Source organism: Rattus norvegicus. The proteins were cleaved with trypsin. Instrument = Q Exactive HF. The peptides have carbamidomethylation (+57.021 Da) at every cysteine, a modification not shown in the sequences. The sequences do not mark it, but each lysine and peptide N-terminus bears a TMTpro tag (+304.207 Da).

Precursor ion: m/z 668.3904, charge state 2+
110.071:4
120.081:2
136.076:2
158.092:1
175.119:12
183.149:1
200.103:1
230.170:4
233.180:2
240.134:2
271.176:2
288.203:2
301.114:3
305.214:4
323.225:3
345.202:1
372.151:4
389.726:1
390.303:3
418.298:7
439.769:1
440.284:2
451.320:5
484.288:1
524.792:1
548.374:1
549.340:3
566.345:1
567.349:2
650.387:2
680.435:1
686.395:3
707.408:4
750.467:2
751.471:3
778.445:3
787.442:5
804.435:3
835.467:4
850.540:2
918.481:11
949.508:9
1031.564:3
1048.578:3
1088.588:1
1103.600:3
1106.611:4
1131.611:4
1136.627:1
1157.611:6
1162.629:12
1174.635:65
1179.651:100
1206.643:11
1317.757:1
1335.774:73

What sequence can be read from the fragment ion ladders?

The neutral mass calculated from the precursor m/z 668.3904 and charge 2+ is 1334.766 Da.

The y ions, taken from the C-terminus, build up from water plus a proton (19.018):
y1 175.119: +156.101 = R
y2 288.203: +113.084 = L/I
y(n) 686.395: +398.192 = residues not identified by this step
y(n) 787.442: +101.047 = T
y(n) 918.481: +131.039 = M
From the last y ion up to MH+: 417.29 = L/I with the terminal +304.21

b series from the N-terminal end, starting value H+ (1.007):
b1 418.298: +417.291 = L/I with the terminal +304.21
b2 549.340: +131.042 = M
b3 650.387: +101.047 = T
b4 707.408: +57.021 = G
b5 778.445: +71.037 = A
b6 835.467: +57.022 = G
b7 949.508: +114.041 = N
b8 1048.578: +99.070 = V
Final b -> MH+ less water: 269.18 = possibly L/I + R

Assigned peptide LMTGAGNVLR, theoretical mass 1334.766 Da. The masses do not tell L from I, so that choice is not read from the ladders.

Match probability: 0.99
Ion assignments:
- y1, 175.119
- y2, 288.203
- y7, 686.395
- y8, 787.442
- y9, 918.481
- b1, 418.298
- b2, 549.340
- b3, 650.387
- b4, 707.408
- b5, 778.445
- b6, 835.467
- b7, 949.508
- b8, 1048.578
- y1-NH3, 158.092
- y2-NH3, 271.176
- y4-NH3, 484.288
- a1, 390.303
- prec, 1335.774
- tag ion, 305.214